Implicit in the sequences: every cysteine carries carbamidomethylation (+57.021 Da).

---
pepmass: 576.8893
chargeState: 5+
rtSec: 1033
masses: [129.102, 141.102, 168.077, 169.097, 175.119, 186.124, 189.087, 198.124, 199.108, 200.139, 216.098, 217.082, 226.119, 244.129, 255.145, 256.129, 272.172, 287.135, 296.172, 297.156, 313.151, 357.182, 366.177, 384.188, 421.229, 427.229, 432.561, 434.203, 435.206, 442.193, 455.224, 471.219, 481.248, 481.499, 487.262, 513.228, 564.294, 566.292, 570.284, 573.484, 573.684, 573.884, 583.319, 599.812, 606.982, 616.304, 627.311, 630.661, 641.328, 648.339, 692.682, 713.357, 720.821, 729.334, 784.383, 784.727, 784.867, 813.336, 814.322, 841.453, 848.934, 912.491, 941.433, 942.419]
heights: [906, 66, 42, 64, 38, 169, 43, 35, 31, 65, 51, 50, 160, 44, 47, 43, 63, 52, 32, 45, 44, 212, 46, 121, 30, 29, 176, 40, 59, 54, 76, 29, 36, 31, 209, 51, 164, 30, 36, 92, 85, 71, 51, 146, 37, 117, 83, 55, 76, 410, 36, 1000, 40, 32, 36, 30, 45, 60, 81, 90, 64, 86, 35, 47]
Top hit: QGKSEGEDKPQSEGKPASQAKPESQPR
Match probability: 0.99
Modified residues: none
Calculated monoisotopic mass: 2879.4009 Da
Precursor error: +3.2 ppm
Backbone bonds with an ion: 13 of 26
Protein match: Transcription elongation factor A protein-like 5 (TCEAL5, Q5H9L2)
Taxon: Homo sapiens
Interpreted peaks: y1 175.119, y2 272.172, y4 487.262, y5 616.304, y6 713.357, y6^2 357.182, y7 841.453, y7^2 421.229, y8 912.491, y10^2 564.294, y11^2 599.812, y12^2 648.339, y12^3 432.561, y16^2 848.934, y16^3 566.292, y18^3 641.328, b14^2 729.334, y2-17 255.145, b2-18 168.077, b3-18 296.172, b3-17 297.156, b4-17 384.188, b5-17 513.228, b8-18 813.336, b8-17 814.322, b9-18 941.433, b9-17 942.419, b9-18^2 471.219, b14-17^2 720.821, b15-17^2 784.867, p-17^5 573.484, int(PA-28) 141.102, int(PA) 169.097, int(GK) 186.124, int(SE-28) 189.087, int(PQ-28) 198.124, int(AK) 200.139, int(QS) 216.098, int(SE) 217.082, int(PQ) 226.119, int(DK) 244.129, int(PAS) 256.129, int(ASQ) 287.135, int(PQS) 313.151, int(PQSE) 442.193, int(PASQA) 455.224, int(PASQAK) 583.319, int(PQSEGK) 627.311, p-17^5 iso1 573.684, p-17^5 iso2 573.884

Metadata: The sample is from Homo sapiens. Sample details: clinical group: histologically normal; time: fetal; material: liver; extract: basic reversed-phase peptide fractionation; method: basic reversed-phase fractionation, LTQ Orbitrap Elite; fraction: 21. The peptides result from digestion with trypsin. Fragmentation mode: HCD.